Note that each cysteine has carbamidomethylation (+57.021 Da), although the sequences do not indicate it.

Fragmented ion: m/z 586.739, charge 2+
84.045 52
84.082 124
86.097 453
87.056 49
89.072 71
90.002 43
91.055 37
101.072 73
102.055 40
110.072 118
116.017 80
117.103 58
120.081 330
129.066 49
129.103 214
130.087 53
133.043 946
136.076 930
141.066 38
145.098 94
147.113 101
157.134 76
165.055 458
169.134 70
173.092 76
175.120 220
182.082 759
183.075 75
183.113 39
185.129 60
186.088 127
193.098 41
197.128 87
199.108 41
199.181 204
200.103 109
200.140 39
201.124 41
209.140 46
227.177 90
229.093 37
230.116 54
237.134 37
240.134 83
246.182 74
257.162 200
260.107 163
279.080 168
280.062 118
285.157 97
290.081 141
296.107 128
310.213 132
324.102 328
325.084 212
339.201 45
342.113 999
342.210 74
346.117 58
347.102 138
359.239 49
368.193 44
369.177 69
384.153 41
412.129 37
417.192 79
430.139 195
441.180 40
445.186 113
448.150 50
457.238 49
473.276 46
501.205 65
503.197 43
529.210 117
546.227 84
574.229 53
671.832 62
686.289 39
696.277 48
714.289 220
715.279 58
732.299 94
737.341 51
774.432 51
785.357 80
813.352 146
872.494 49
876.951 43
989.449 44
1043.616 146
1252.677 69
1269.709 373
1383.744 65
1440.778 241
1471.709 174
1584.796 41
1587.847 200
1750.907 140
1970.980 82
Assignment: AGGVCEGTVCY, secure, 99%
PTMs: only the fixed ones
Formula: C47H73N13O18S2
Monoisotopic mass: 1171.4638 Da
Order not shown by the fragments: A1-G2, G7-T8
Peak assignments: y1 (182.08); y2 (342.11); y3 (441.18); b2 (129.07); b3 (186.09); b4 (285.16); b5 (445.19); b6 (574.23); b8 (732.30); y2-H2O (324.10); b8-H2O (714.29); b9-H2O (813.35); a2 (101.07); a4 (257.16); a5 (417.19); int. CEG (347.10); int. CEGT (448.15); imm E-H2O (84.05); imm E (102.06); imm C(cam) (133.04); imm Y (136.08)

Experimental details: The sample was sourced from Sordaria macrospora. The sample: material: mycelium; medium: Sordaria Westergaard's medium with 50 nM biotin and 40 mg/L arginine; time: 4 days growth; treatment: biotin boost 10 µM, 30 min; extract: biotin affinity purification (Strep-Tactin). Digestion was done with trypsin. MS used: Q Exactive HF. The software merged each recognised isotope cluster into one peak at charge 1.